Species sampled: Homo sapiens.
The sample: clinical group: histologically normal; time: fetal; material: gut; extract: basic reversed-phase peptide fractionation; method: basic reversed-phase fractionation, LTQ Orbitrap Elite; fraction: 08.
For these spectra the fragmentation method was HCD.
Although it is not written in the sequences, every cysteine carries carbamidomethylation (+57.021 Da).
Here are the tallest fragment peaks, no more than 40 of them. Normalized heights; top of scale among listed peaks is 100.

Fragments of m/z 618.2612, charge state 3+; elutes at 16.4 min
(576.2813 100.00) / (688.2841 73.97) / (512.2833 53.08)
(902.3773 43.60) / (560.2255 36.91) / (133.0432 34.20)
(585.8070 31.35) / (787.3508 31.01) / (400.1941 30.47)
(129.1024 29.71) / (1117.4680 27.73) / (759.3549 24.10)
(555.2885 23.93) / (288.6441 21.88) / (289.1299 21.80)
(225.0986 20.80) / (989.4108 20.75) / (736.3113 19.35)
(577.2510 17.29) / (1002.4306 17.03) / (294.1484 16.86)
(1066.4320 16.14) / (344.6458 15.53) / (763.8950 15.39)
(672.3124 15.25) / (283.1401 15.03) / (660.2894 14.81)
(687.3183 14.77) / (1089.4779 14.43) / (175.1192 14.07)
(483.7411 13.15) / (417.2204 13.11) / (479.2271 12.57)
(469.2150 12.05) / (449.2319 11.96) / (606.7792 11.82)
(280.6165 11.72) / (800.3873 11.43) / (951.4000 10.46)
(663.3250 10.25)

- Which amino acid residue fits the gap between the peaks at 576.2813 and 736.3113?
  The spacing of 160.0300 matches cysteine (C) with carbamidomethylation, whose residue mass is 160.0306.

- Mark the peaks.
  294.1484 is y2, 479.2271 is y4, 576.2813 is y5, 288.6441 is y5++, 736.3113 is y6, 951.4000 is y8, 1066.4320 is y9, 400.1941 is b3, 560.2255 is b4, 280.6165 is b4++, 688.2841 is b5, 344.6458 is b5++, 787.3508 is b6, 902.3773 is b7, 989.4108 is b8, 1117.4680 is b9, 129.1024 is y1-H2O, 512.2833 is y5-CH4SO, 672.3124 is y6-CH4SO, 1002.4306 is y9-CH4SO, 660.2894 is a5, 759.3549 is a6, 1089.4779 is a9, 283.1401 is internal-PGQ, 133.0432 is imm(C(cam))

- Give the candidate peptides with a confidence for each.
  RDQCQVDSQCPGQM[Oxidation]K, confident, 99%

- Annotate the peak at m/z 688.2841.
  The peak at m/z 688.2841 is b5: the first 5 residues (RDQCQ), charge 1+.

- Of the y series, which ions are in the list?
  y2, y4, y5, y6, y8 and y9.

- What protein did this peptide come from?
  WAP four-disulfide core domain protein 2 (WFDC2, Q14508), residues 94 to 108.

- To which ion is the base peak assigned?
  The peak at m/z 576.2813 belongs to y5, i.e. the last 5 residues (PGQMK), charge 1+.